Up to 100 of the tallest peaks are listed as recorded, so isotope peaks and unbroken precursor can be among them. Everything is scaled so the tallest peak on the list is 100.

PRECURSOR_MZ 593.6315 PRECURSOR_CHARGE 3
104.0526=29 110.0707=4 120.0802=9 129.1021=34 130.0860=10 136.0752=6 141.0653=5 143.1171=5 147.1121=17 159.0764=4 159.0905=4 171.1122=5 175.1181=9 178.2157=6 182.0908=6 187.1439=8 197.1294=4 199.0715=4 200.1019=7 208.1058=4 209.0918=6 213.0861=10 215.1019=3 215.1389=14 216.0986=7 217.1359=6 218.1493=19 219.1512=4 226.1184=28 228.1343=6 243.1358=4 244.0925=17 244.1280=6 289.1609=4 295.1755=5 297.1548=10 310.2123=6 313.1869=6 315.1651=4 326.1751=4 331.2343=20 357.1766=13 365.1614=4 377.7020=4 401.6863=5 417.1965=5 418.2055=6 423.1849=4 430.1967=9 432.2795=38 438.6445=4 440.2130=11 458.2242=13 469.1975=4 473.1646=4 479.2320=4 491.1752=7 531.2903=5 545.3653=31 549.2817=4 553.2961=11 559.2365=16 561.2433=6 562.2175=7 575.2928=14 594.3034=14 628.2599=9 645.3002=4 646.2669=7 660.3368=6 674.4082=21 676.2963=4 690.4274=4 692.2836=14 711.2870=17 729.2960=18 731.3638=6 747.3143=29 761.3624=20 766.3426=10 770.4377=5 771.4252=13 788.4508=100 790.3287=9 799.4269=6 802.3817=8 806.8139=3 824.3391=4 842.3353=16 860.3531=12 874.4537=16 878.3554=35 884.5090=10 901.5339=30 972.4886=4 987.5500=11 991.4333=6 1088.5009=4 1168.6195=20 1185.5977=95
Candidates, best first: {"ADKDESTMINEITLAK": 0.99}
Mods: none; Chemical formula: C74H127N19O29S; Intensity explained: 51%; Order not fixed by the main ion series: A1-K3
What each peak is: 788.4508 y7; 432.2795 y4; 878.3554 b8; 129.1021 y1-H2O; 545.3653 y5; 901.5339 y8; 747.3143 b7; 104.0526 imm M; 674.4082 y6; 331.2343 y3; 218.1493 y2; 147.1121 y1; 244.0925 int(NE); 559.2365 b5; 215.1389 int(IT); 771.4252 y7-NH3; 458.2242 int(NEIT); 357.1766 int(INE); 884.5090 y8-NH3; 297.1548 b3-H2O; 130.0860 y1-NH3; 430.1967 b4; 628.2599 b6-H2O; 187.1439 int(IT-CO); 646.2669 b6; 216.0986 int(NE-CO); 228.1343 int(IN); 244.1280 int(DK); 991.4333 b9; 770.4377 y7-H2O; 197.1294 int(IT-H2O); 159.0764 a2; 315.1651 b3; 219.1512 y2+i; 243.1358 int(EI)

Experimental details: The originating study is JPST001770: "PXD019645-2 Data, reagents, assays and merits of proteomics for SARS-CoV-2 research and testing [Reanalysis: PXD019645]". Proteolysis: trypsin. The mass spectrometer was Orbitrap Fusion Lumos.